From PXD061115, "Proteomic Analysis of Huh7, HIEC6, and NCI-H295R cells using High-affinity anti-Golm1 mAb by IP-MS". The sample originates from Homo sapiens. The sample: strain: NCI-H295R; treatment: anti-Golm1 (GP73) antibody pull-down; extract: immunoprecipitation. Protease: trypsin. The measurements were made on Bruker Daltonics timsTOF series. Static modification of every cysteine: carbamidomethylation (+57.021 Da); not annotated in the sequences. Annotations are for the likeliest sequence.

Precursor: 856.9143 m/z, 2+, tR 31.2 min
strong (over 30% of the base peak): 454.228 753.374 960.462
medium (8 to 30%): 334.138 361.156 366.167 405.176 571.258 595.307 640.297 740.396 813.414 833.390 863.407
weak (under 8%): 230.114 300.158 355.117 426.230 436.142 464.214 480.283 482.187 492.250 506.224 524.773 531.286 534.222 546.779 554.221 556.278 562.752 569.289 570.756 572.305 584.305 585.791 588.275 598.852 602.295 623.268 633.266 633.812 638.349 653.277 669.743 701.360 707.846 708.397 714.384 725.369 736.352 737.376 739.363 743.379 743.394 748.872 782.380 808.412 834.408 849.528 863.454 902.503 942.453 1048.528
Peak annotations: b(3) 300.158, ADF internal 334.138, y(3) 366.167, ADFA internal 405.176, IPEN internal 454.228, PPLTA internal 480.283, y(5)-H2O 534.222, PPLTAD internal 595.307, b(6)-NH3 623.268, b(6) 640.297, y(6) 653.277, b(7)-NH3 736.352, b(7) 753.374, b(8)-NH3 833.390, y(8) 863.407, y(9)-H2O 942.453, y(9) 960.462
Hits:
* DAIPENLPPLTADFAE	good
Modified residues: none
Chemical formula: C77H117N17O27
Error: -9.6 ppm
Matched intensity: 56%
Cleavages seen: 6 of 15
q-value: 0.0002
Protein match: Albumin (ALB, P02769)
Position in protein: 319-334
Organism: Bos taurus
Neutral mass: 1711.814 Da
Residues the ladder does not order: D1-I3, P4-N6, P9-L10, T11-D13, F14-E16